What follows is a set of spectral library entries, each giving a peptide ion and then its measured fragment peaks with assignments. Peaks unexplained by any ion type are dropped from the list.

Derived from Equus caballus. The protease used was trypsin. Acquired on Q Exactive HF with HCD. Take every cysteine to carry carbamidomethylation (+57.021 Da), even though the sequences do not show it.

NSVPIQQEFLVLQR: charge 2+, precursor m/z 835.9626
101.07 / 8 imm Q
120.08 / 17 imm F
158.09 / 8 y1-NH3
174.09 / 7 a2
175.12 / 17 y1
183.15 / 32 internal PI-CO
184.07 / 11 b2-H2O
197.13 / 6 internal VP
202.08 / 25 b2
211.14 / 14 internal PI
242.15 / 9 internal IQ
257.12 / 11 internal QQ
283.14 / 25 b3-H2O
301.15 / 29 b3
303.18 / 7 y2
339.20 / 17 internal PIQ
416.26 / 20 y3
467.26 / 5 internal PIQQ
515.33 / 12 y4
571.82 / 13 y9-H2O 2+
628.41 / 9 y5
685.89 / 17 y11 2+
775.49 / 16 y6
904.52 / 17 y7
1032.58 / 26 y8
1143.62 / 13 y9-NH3
1160.64 / 30 y9
1273.73 / 9 y10
1370.78 / 100 y11
Estimated probability: 99%

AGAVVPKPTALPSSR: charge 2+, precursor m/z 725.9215
101.07 / 2 a2
143.12 / 6 internal AV-CO
158.09 / 4 y1-NH3
171.11 / 2 internal AV
175.12 / 6 y1
197.13 / 2 internal VP
200.10 / 20 b3
226.16 / 26 internal PK
228.13 / 6 internal GAV
271.18 / 33 a4
299.17 / 52 b4
325.22 / 3 internal VPK
327.20 / 5 internal KPT
370.24 / 9 a5
398.24 / 8 b5
414.73 / 9 y8 2+
446.24 / 6 y4
478.78 / 3 y9 2+
527.31 / 11 y10 2+
576.84 / 6 y11 2+
608.38 / 3 internal PKPTAL
731.41 / 3 y7
828.46 / 52 y8
956.56 / 5 y9
1053.60 / 100 y10
1152.67 / 9 y11
Estimated probability: 99%